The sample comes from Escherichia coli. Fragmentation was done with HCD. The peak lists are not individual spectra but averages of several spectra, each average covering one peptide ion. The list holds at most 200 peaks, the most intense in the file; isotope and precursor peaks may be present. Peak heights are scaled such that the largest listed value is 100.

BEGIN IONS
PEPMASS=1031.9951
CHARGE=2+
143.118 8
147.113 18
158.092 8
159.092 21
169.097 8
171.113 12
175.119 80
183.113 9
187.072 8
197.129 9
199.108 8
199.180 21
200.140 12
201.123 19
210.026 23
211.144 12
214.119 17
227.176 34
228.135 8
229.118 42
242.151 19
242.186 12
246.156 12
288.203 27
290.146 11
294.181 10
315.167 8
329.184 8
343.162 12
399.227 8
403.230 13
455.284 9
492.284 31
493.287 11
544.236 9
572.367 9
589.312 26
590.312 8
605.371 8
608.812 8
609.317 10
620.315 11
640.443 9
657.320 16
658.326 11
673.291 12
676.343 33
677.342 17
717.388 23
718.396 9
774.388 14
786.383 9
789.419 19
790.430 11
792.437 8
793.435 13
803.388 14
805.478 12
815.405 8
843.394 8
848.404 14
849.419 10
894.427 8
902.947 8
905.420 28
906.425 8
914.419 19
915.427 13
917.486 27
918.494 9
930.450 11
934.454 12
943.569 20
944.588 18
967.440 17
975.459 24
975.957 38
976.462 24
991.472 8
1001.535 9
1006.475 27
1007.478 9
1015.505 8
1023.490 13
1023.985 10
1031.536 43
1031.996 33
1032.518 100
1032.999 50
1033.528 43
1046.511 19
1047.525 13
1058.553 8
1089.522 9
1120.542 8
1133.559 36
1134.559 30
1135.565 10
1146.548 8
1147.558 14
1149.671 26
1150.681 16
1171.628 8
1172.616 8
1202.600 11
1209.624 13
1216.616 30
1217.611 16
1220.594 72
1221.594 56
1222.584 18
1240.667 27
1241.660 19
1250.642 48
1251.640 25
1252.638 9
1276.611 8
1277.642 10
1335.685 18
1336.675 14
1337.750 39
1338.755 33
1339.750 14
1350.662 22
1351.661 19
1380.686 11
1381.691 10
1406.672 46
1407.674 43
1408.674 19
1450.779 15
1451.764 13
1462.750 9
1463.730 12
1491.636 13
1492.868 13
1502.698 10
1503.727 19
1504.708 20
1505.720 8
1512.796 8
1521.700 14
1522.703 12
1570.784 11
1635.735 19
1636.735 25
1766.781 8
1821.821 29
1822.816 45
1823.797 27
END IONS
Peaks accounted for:
m/z 175.119: y1+ +R
m/z 290.146: y2+ +D
m/z 403.230: y3+ +L
m/z 589.312: y4+ +W
m/z 676.343: y5+ +S
m/z 789.419: y6+ +L
m/z 917.486: y7+ +Q
m/z 1133.559: y9+ +SE
m/z 1220.594: y10+ +S
m/z 1406.672: y11+ +W
m/z 1521.700: y12+ +D
m/z 1635.735: y13+ +N
m/z 1821.821: y15+ +GE
m/z 975.459: y16++ +K
m/z 242.186: b2+ +IK
m/z 657.320: b6+
m/z 843.394: b7+ +W
m/z 158.092: y1-NH3+
m/z 1202.600: y10-H2O+
m/z 815.405: a7+
m/z 1023.490: precursor-NH3++
m/z 1031.996: precursor++
m/z 315.167: internal-KGE
m/z 329.184: internal-QLS
m/z 159.092: imm. W
m/z 590.312: y4+ iso1
m/z 658.326: b6+ iso1
m/z 677.342: y5+ iso1
m/z 790.430: y6+ iso1
m/z 918.494: y7+ iso1
m/z 975.957: y16++ iso1
m/z 976.462: y16++ iso2
m/z 1023.985: precursor-NH3++ iso1
m/z 1134.559: y9+ iso1
m/z 1135.565: y9+ iso2
m/z 1221.594: y10+ iso1
m/z 1222.584: y10+ iso2
m/z 1407.674: y11+ iso1
m/z 1408.674: y11+ iso2
m/z 1522.703: y12+ iso1
m/z 1636.735: y13+ iso1
m/z 1822.816: y15+ iso1
m/z 1823.797: y15+ iso2
Candidate sequences:
1. IKGENDWSSEQLSWLDR 0.99
Modifications: none
Elemental formula: C90H135N25O31
Calculated monoisotopic mass: 2061.9756 Da
Matched intensity: 37%
Cleavages seen: 14 of 16